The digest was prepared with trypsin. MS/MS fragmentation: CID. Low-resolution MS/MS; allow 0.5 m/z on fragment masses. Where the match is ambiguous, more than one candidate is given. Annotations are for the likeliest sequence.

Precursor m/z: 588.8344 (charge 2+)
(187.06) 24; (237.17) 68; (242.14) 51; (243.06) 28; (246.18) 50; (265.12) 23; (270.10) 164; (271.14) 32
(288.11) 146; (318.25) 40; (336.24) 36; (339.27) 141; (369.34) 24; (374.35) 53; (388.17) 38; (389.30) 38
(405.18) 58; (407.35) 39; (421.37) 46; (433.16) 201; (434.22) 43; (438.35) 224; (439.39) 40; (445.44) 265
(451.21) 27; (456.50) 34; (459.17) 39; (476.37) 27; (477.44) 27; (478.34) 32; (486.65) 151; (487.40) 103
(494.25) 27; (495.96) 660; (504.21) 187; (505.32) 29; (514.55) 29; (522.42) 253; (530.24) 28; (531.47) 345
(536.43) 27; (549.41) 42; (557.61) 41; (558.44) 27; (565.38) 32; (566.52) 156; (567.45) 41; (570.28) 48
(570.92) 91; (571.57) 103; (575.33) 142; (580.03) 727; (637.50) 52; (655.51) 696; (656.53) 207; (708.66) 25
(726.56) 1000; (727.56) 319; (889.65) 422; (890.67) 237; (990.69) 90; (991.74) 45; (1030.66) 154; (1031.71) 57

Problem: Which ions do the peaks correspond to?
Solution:
y2+: 246.18
y3+: 374.35
y4+: 487.40
y6+: 655.51
y7+: 726.56
y8+: 889.65
y8++: 445.44
y9+: 990.69
y9++: 495.96
y10++: 531.47
b2+: 187.06
b3+: 288.11
b4+: 451.21
b10+: 1030.66
y5-H2O+: 566.52
y6-H2O+: 637.50
b3-H2O+: 270.10
b4-H2O+: 433.16
b5-H2O+: 504.21
b6-H2O+: 575.33
a5+: 494.25
a6+: 565.38
b5+ or y10-H2O++: 522.42
precursor-H2O++: 580.03
b5-H2O+ M+1: 505.32
y6+ M+1: 656.53
y7+ M+1: 727.56
y8+ M+1: 890.67
y9+ M+1: 991.74
b10+ M+1: 1031.71

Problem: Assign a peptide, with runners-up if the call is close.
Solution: DATYAAPLKVK
Reliability: 0.99

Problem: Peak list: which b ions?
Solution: b2, b3, b4 and b10.

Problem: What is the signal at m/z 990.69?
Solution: What appears at m/z 990.69 is y9+, namely the last 9 residues (TYAAPLKVK), charge 1+.

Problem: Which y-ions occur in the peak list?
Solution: y2, y3, y4, y6, y7, y8, y9 and y10.